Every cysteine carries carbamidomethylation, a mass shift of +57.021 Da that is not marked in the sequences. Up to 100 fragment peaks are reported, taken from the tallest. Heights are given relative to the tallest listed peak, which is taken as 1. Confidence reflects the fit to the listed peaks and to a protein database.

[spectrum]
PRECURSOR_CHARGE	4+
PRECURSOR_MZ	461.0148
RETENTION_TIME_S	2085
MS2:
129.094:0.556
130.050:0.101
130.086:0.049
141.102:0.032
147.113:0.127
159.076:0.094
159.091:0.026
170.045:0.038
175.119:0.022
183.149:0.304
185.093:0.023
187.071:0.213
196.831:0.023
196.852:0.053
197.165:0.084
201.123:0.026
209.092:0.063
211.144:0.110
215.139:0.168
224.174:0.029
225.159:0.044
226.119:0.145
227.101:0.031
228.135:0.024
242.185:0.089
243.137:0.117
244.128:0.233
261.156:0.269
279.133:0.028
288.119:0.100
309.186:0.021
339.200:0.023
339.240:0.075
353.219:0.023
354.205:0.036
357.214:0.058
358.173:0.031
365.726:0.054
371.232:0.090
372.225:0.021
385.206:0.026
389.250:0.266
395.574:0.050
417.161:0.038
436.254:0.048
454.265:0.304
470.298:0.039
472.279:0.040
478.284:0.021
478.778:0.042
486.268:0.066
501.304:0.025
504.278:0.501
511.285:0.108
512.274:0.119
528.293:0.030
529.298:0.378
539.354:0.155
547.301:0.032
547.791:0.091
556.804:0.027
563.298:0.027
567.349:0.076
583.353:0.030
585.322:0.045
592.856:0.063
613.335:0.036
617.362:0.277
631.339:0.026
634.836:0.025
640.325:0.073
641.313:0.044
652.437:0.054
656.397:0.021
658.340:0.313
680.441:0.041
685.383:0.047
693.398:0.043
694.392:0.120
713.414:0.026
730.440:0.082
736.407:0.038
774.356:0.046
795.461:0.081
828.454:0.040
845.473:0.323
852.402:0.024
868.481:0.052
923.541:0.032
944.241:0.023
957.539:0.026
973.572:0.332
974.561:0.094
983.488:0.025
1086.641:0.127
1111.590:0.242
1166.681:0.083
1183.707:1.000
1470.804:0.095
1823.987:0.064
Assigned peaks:
130.086 y1-NH3+
147.113 y1+
201.123 y2-NH3+
244.128 y5++
353.219 b4-H2O+
357.214 y7++
371.232 b4+
470.298 b5+
547.301 y10-NH3++
617.362 b6+
713.414 y7+
1111.590 b10-NH3+
1470.804 y13+
Rank 1: VIASVFNIFHLLPDGAK
Conf.: 85%
Also possible: none close
Modifications: none; Chemical formula: C88H137N21O22; Theoretical neutral mass: 1840.0247 Da; Bonds covered: 6 of 16; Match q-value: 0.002; From protein: Uncharacterized protein (SMACR_04066, A0A8S8ZYB1); Residues: 1535-1551; Species: Sordaria macrospora; Order not shown by the fragments: V1-S4, N7-H10, P13-A16

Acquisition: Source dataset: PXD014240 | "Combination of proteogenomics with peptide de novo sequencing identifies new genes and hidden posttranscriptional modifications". Organism of origin: Sordaria macrospora. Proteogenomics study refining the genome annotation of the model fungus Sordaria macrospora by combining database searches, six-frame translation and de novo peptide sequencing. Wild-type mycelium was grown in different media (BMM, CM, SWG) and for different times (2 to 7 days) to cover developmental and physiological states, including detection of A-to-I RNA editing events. The protease used was trypsin.